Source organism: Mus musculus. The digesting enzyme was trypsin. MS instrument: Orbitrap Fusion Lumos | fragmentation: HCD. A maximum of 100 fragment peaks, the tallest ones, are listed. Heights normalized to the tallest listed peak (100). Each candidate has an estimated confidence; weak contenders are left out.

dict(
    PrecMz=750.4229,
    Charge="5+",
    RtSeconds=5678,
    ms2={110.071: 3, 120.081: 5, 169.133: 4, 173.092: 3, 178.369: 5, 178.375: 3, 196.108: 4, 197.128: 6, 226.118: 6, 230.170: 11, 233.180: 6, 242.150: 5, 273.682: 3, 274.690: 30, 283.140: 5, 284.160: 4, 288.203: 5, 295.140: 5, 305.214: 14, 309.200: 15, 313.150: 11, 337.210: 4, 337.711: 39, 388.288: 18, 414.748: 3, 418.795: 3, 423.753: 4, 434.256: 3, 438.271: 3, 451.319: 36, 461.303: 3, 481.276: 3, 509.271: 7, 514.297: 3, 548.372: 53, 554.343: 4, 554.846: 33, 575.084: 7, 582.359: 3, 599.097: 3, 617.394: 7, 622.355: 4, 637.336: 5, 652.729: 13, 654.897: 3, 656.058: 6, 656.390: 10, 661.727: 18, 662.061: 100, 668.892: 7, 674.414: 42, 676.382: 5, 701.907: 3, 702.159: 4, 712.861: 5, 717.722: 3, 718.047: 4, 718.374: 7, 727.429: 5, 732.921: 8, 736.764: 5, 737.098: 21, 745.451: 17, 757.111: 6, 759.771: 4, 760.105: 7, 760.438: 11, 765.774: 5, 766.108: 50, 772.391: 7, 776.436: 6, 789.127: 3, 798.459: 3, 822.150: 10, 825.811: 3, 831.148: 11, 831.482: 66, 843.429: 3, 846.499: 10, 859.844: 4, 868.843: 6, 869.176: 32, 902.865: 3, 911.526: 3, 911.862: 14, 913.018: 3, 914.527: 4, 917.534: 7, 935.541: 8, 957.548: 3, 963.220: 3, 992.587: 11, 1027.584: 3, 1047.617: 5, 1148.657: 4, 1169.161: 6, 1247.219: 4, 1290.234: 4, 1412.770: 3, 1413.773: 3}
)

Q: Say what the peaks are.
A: 451.32 is y(1) +K(+304.21); 548.37 is y(2) +P; 274.69 is y(2)++; 772.39 is y(4) +GS(+79.97); 843.43 is y(5) +A; 434.26 is b(1) +(+304.21)-E; 676.38 is b(3) +LE; 554.85 is b(4)++ +K(+304.21); 668.89 is b(6)++ +PM; 732.92 is b(7)++ +Q; 776.44 is b(8)++ +S; 992.59 is b(9)++ +K(+304.21); 662.06 is b(9)+++; 737.10 is b(11)+++ +PQ; 1148.66 is b(12)++ +S; 766.11 is b(12)+++; 798.46 is b(13)+++ +P; 831.48 is b(14)+++ +V; 869.18 is b(15)+++ +I; 911.86 is b(16)+++ +Q; 935.54 is b(17)+++ +A; 617.39 is y(3)-H3PO4; 309.20 is y(3)-H3PO4++; 674.41 is y(4)-H3PO4; 337.71 is y(4)-H3PO4++; 745.45 is y(5)-H3PO4; 846.50 is y(6)-H3PO4; 423.75 is y(6)-H3PO4++; 917.53 is y(7)-H3PO4; 718.37 is y(11)-NH3++; 169.13 is int PV-CO; 173.09 is int AT; 197.13 is int PV; 226.12 is int PQ; 242.15 is int IQ; 284.16 is int SPV; 295.14 is int PQS-H2O; 313.15 is int PQS; 438.27 is int PVIQ; 509.27 is int PQSPV; 622.36 is int PQSPVI; 305.21 is intact tag

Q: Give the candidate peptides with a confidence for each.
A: (+304.21)-ELEK(+304.21)PMQSK(+304.21)PQSPVIQATAGS(+79.97)PK(+304.21) (prob. 99%)

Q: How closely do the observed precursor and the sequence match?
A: Computed m/z 750.4230, giving -0.2 ppm error.